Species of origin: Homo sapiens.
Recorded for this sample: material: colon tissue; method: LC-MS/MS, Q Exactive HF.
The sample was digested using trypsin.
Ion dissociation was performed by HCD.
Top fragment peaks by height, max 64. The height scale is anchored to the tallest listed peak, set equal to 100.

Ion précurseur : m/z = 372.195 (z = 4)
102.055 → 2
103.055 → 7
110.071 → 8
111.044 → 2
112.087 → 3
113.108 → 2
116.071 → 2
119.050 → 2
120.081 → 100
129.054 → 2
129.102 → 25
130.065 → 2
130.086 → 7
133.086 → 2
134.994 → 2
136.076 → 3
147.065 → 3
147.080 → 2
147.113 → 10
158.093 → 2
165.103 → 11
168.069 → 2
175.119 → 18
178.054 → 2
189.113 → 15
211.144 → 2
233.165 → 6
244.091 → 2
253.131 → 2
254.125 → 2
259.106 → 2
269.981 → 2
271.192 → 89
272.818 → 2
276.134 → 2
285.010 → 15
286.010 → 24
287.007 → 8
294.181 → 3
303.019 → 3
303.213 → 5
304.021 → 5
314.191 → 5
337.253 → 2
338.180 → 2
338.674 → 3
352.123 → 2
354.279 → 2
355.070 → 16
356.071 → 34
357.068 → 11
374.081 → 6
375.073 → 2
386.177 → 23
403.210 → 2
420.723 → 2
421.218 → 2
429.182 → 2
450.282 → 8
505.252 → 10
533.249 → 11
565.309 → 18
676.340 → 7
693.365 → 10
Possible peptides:
  NRDFLFQDFKR (near certain, 99%)
Formula: C68H100N20O18 | Explained intensity: 38% | Bonds covered: 8 of 10 | From protein: Unconventional myosin-Ig (MYO1G, B0I1T2) | Protein positions: 535-545 | Protein's organism: Homo sapiens | Observed mass: 1484.751 Da | Order not shown by the fragments: N1-D3
Fragment ions: imm(R-NH3) at 112.09, imm(F) at 120.08, y1-NH3 at 158.09, y1 at 175.12, b2-NH3 at 254.13, y2 at 303.21, y5-H2O²⁺ at 338.18, y5-NH3²⁺ at 338.67, b3 at 386.18, y6²⁺ at 420.72, y3 at 450.28, a4 at 505.25, b4 at 533.25, y4 at 565.31, y5-NH3 at 676.34, y5 at 693.37